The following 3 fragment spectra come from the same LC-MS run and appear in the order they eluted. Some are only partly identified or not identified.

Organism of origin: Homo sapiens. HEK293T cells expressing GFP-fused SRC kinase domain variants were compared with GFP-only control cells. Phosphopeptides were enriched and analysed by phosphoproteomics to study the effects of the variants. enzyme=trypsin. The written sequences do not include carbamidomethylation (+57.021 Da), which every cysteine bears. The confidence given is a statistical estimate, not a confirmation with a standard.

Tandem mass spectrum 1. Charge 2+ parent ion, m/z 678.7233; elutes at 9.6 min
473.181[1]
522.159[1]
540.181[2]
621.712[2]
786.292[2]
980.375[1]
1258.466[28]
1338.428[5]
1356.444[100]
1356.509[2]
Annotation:
- 473.181: b4
- 786.292: y7-H3PO4
- 980.375: y9-H3PO4
- 1356.444: prec
Interpretation: DYGHGS[Phospho]Y[Phospho]GGQR (confidence 60%)

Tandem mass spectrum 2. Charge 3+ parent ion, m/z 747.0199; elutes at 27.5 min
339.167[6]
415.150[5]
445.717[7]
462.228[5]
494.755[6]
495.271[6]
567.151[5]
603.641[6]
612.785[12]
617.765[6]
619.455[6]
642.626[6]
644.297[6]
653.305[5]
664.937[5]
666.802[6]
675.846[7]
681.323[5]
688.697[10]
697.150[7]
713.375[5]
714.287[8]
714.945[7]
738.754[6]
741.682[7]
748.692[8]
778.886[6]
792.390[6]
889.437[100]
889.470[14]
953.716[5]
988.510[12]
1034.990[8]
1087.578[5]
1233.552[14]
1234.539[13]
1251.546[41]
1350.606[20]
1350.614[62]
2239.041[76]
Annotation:
- 339.167: internal PPGS
- 462.228: y4
- 494.755: y10++
- 617.765: b11-NH3++
- 666.802: b12-H2O++
- 713.375: y15++
- 792.390: y8
- 889.437: y9
- 988.510: y10
- 1034.990: y19++
- 1087.578: y11
- 1233.552: b11-H2O
- 1251.546: b11
- 1350.606: b12
- 2239.041: prec
Interpretation: AVY[Phospho]EDRPPGSVVPTSAAEASR (confidence 90%)

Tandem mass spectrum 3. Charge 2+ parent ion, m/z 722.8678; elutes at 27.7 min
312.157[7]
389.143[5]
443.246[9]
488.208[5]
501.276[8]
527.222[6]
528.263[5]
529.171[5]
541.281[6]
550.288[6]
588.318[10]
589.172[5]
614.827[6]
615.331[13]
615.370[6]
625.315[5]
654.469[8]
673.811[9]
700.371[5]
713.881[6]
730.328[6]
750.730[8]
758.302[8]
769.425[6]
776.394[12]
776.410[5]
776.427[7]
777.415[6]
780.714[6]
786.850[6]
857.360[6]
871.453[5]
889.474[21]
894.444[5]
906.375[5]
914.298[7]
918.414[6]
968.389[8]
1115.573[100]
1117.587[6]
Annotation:
- 312.157: b3-H2O
- 588.318: y5
- 614.827: y11++
- 776.394: y7
- 871.453: y8-H2O
- 889.474: y8
- 1115.573: y10
Interpretation: ESLPELSTAQQNK (confidence 90%)